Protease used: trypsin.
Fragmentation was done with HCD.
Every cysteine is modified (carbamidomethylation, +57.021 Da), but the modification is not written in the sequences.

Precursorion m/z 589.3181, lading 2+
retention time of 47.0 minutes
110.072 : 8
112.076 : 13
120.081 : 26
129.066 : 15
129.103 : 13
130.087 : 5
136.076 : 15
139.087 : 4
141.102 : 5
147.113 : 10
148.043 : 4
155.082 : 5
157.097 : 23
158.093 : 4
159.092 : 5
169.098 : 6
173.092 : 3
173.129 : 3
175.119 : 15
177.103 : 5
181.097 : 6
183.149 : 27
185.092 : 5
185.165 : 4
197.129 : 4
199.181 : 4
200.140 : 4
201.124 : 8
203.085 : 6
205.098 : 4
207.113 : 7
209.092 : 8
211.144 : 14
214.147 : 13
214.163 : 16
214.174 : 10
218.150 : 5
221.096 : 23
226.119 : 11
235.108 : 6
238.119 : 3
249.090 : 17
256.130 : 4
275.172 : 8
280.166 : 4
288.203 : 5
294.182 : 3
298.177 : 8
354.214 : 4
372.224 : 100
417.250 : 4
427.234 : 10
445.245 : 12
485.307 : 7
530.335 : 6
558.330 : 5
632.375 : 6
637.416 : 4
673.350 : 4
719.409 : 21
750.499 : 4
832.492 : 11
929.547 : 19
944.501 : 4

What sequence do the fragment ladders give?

Precursor (2+) at m/z 589.3181: neutral mass 1176.622 Da.

Reading from the C-terminal end, the y series starts at water plus a proton (19.018):
y1 147.113: +128.095 = K
y2 218.150: +71.037 = A
y3 275.172: +57.022 = G
y4 372.224: +97.052 = P
y5 485.307: +113.083 = L/I
y6 632.375: +147.068 = F
y7 719.409: +87.034 = S
y8 832.492: +113.083 = L/I
y9 929.547: +97.055 = P
The last y ion falls 248.08 short of MH+, which corresponds to a gap, perhaps M(+15.99) + T

That gives <gap 248.08>PLSFLPGAK; these steps do not settle the rest. Mass does not tell L from I, so L stands for either.

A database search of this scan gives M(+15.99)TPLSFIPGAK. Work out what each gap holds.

- M(+15.99)T: calculated 248.083, observed 248.08
Whole peptide: calculated 1176.621 Da, measured 1176.622.

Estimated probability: 99%
Labelled peaks:
120.081 → Imm-F
129.066 → GA internal
129.103 → y1-H2O
130.087 → y1-NH3
147.113 → y1
155.082 → PG internal
183.149 → PL-CO internal
185.092 → b2-CH4SO
200.140 → y2-H2O
201.124 → y2-NH3
207.113 → SF-CO internal
211.144 → PL internal
218.150 → y2
221.096 → a2
226.119 → PGA internal
235.108 → SF internal
249.090 → b2
275.172 → y3
280.166 → PLS-H2O internal
298.177 → PLS internal
354.214 → y4-H2O
372.224 → y4
445.245 → PLSF internal
485.307 → y5
558.330 → PLSFI internal
632.375 → y6
719.409 → y7
832.492 → y8
929.547 → y9